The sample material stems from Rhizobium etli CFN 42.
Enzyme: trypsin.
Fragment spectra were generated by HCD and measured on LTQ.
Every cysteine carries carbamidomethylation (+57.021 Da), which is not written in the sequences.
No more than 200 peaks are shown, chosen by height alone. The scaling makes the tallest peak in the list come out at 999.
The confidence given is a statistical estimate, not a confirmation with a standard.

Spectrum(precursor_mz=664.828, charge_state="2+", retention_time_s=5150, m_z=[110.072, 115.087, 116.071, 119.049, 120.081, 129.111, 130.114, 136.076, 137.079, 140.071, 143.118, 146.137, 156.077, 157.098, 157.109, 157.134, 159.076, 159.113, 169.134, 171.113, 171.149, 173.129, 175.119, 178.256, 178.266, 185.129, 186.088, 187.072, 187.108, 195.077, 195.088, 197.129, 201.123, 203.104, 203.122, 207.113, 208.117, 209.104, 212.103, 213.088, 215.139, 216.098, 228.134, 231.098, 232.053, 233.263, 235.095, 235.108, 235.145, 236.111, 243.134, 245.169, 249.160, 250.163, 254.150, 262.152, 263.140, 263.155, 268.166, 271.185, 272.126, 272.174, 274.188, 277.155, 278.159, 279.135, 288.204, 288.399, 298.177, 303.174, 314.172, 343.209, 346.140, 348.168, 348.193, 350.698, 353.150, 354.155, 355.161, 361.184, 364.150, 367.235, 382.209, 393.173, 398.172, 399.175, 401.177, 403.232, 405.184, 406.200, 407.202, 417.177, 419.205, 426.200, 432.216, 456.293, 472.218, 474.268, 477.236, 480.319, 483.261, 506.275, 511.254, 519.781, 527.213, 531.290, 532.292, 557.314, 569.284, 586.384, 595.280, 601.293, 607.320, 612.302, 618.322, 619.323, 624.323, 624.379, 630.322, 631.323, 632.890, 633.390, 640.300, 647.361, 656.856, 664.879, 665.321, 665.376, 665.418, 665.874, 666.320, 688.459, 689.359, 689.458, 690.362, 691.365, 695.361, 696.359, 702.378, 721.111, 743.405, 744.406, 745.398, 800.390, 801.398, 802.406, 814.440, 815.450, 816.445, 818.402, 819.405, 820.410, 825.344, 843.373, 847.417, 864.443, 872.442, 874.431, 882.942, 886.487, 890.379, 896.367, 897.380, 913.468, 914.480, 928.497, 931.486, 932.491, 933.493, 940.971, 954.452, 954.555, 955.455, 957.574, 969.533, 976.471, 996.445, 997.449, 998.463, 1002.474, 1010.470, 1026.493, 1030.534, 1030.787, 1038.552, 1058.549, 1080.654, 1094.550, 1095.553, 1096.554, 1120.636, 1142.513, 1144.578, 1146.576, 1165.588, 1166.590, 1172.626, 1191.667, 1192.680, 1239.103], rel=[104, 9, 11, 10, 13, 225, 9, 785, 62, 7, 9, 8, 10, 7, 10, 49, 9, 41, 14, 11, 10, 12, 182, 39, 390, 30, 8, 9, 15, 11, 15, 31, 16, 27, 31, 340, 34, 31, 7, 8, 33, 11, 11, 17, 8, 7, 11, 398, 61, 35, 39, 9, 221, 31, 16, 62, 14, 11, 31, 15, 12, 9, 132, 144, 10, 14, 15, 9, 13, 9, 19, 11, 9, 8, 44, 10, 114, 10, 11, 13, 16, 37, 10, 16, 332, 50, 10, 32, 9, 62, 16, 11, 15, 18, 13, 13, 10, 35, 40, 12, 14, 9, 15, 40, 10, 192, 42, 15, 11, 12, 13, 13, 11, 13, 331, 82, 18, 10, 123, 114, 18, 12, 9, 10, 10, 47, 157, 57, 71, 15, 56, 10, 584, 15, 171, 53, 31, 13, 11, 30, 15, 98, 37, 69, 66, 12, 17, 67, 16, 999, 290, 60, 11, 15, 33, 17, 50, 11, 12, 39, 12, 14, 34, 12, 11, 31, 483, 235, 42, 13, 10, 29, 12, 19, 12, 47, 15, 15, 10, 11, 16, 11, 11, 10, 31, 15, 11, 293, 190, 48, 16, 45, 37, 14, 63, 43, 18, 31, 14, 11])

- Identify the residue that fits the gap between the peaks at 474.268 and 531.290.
  The difference is 57.022, which corresponds to glycine (G), residue mass 57.021.

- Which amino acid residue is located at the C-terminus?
  Arginine (R).

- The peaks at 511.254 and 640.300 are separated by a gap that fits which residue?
  The peaks are 129.046 apart, matching glutamate (E) with residue mass 129.043.

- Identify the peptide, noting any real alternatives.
  YAYLEASGAEVR, probability 99%

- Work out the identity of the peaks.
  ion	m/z
Imm-Y	136.076
Imm-Y isotope	137.079
y1-H2O	157.109
AS internal	159.076
y1	175.119
a2	207.113
a2 isotope	208.117
LE-CO internal	215.139
ASG internal	216.098
b2	235.108
b2 isotope	236.111
LE internal	243.134
YL-CO internal	249.160
YL-CO internal isotope	250.163
y2	274.188
YL internal	277.155
YL internal isotope	278.159
LEA internal	314.172
AYL internal	348.193
b3	398.172
b3 isotope	399.175
y3	403.232
YLE internal	406.200
YLE internal isotope	407.202
y4	474.268
AYLE internal	477.236
a4	483.261
b4	511.254
y5	531.290
y5 isotope	532.292
y6-NH3	601.293
a5	612.302
y6	618.322
y6 isotope	619.323
b5	640.300
y7	689.359
y7 isotope	690.362
y7 2nd isotope	691.365
y8-H2O	800.390
y8-H2O isotope	801.398
y8-H2O 2nd isotope	802.406
y8	818.402
y8 isotope	819.405
y8 2nd isotope	820.410
y9-H2O	913.468
y9	931.486
y9 isotope	932.491
y9 2nd isotope	933.493
y10	1094.550
y10 isotope	1095.553
y10 2nd isotope	1096.554
y11	1165.588
y11 isotope	1166.590

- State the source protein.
  Conjugal transfer transcriptional regulator protein, LuxR family (traR, Q2K2Q0), residues 42 to 53.

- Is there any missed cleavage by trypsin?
  No.

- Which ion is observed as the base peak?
  m/z: 818.402 | Ion: y8 | Description: the last 8 residues (EASGAEVR), charge 1+